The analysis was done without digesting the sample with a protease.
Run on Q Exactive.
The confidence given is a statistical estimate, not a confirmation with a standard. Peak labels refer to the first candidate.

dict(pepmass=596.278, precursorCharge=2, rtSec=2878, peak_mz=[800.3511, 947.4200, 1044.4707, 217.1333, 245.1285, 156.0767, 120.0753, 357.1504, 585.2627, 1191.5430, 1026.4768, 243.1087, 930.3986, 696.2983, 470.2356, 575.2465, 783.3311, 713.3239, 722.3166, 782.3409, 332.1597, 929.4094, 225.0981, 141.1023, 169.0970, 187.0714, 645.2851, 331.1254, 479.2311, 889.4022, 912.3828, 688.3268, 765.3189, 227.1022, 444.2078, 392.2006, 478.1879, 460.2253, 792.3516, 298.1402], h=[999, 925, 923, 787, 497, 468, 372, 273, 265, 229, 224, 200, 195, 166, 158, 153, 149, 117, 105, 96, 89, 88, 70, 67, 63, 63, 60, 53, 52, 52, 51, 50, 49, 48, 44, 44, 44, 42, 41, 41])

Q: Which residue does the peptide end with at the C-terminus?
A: Histidine, i.e. H.

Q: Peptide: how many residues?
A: Length: 10 residues.

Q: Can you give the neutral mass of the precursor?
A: Evaluating 2 × (m/z − 1.00728) gives 1190.541 Da.

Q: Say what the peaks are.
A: 156.08 y1 | 243.11 y2 | 357.15 y3 | 470.24 y4 | 585.26 y5 | 713.32 y6 | 800.35 y7 | 947.42 y8 | 1044.47 y9 | 245.13 b2 | 392.20 b3 | 479.23 b4 | 722.32 b6 | 225.10 y2-H2O | 696.30 y6-NH3 | 782.34 y7-H2O | 783.33 y7-NH3 | 929.41 y8-H2O | 930.40 y8-NH3 | 1026.48 y9-H2O | 217.13 a2 | 1191.54 p | 331.13 internal-SQD | 332.16 internal-PFS | 444.21 internal-SQDI | 575.25 internal-PFSQD | 688.33 internal-PFSQDI

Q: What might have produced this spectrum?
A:
  FPFSQDINSH (firm, 99%)

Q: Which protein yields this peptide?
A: Protein ARMCX6 (ARMCX6, Q7L4S7), residues 147 to 156.

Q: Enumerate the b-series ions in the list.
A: b2, b3, b4 and b6.